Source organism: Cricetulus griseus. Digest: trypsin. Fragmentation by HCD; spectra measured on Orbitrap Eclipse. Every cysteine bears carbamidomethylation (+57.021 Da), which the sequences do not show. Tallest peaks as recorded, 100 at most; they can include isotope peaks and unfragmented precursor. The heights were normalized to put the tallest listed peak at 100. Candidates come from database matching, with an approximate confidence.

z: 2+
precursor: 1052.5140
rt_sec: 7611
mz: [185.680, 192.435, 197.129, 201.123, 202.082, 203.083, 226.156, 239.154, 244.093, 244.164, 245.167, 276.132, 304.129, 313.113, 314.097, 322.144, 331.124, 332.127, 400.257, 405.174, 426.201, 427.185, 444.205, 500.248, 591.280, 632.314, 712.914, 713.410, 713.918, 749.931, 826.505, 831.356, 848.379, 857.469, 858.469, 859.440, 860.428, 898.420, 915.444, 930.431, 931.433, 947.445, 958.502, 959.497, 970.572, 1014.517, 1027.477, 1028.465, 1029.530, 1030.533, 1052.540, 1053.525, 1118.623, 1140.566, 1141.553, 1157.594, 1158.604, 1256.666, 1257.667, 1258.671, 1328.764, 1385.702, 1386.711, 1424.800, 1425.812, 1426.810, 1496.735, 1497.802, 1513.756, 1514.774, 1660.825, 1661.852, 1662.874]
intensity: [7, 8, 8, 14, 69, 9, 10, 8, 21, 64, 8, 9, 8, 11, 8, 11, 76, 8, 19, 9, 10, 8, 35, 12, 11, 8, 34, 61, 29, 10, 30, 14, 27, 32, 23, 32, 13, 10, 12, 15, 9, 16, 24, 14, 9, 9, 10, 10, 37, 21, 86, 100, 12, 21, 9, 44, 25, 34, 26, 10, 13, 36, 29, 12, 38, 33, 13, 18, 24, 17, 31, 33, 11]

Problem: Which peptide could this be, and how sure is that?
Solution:
1. NSEIFQEVQAVCDALGVPK	99%

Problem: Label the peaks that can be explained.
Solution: 197.129 VP internal | 202.082 b2 | 203.083 b2 M+1 | 226.156 y2-H2O | 244.164 y2 | 245.167 y2 M+1 | 276.132 FQ internal | 313.113 b3-H2O | 314.097 b3-NH3 | 331.124 b3 | 332.127 b3 M+1 | 400.257 y4 | 405.174 FQE internal | 426.201 b4-H2O | 427.185 b4-NH3 | 444.205 b4 | 591.280 b5 | 831.356 b7-NH3 | 848.379 b7 | 859.440 y8 | 930.431 b8-NH3 | 931.433 b8-NH3 M+1 | 947.445 b8 | 958.502 y9 | 959.497 y9 M+1 | 1029.530 y10 | 1030.533 y10 M+1 | 1140.566 y11-NH3 | 1157.594 y11 | 1158.604 y11 M+1 | 1256.666 y12 | 1257.667 y12 M+1 | 1258.671 y12 M+2 | 1385.702 y13 | 1386.711 y13 M+1 | 1496.735 y14-NH3 | 1513.756 y14 | 1660.825 y15